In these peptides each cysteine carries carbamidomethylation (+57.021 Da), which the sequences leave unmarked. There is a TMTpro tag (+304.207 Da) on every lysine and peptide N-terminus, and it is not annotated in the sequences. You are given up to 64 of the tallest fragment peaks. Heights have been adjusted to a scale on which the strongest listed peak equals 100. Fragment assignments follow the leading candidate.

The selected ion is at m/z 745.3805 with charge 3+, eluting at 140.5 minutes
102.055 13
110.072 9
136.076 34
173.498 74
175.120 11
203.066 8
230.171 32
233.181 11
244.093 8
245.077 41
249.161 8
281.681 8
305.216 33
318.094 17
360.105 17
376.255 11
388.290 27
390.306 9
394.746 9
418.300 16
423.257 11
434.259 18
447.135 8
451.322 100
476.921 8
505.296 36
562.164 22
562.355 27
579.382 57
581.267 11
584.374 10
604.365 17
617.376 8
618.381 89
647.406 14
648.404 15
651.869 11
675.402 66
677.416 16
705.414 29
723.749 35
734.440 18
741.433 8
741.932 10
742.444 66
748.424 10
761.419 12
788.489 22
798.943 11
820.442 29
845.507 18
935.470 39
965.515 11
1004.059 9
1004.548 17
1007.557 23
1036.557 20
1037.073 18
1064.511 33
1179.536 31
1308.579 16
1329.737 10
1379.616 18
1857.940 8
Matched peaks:
| m/z | ion |
|---|---|
| 102.055 | E immonium |
| 136.076 | Y immonium |
| 203.066 | SD internal |
| 245.077 | DE internal |
| 281.681 | y(2)-NH3++ |
| 305.216 | cleaved tag |
| 318.094 | SDD internal |
| 360.105 | DDE internal |
| 434.259 | b(1) |
| 447.135 | SDDE internal |
| 451.322 | y(1) |
| 505.296 | b(2) |
| 562.355 | y(2)-NH3 |
| 579.382 | y(2) |
| 618.381 | b(3) |
| 677.416 | a(4) |
| 705.414 | b(4) |
| 742.444 | y(3) |
| 820.442 | b(5) |
| 935.470 | b(6) |
| 1064.511 | b(7) |
| 1179.536 | b(8) |
| 1308.579 | b(9) |
| 1379.616 | b(10) |
Sequences that fit:
* EAISDDEDEALYQK: 0.99
Modifications: only the fixed ones; Formula: C84[13C]14H154N18[15N]4O36; Monoisotopic mass: 2233.1247 Da; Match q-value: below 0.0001; Organism: Mus musculus

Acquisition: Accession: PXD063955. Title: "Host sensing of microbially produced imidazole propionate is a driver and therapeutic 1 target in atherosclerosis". The sample originates from Mus musculus. Protease: trypsin. The instrument in this experiment was Orbitrap Fusion; ions were fragmented by HCD.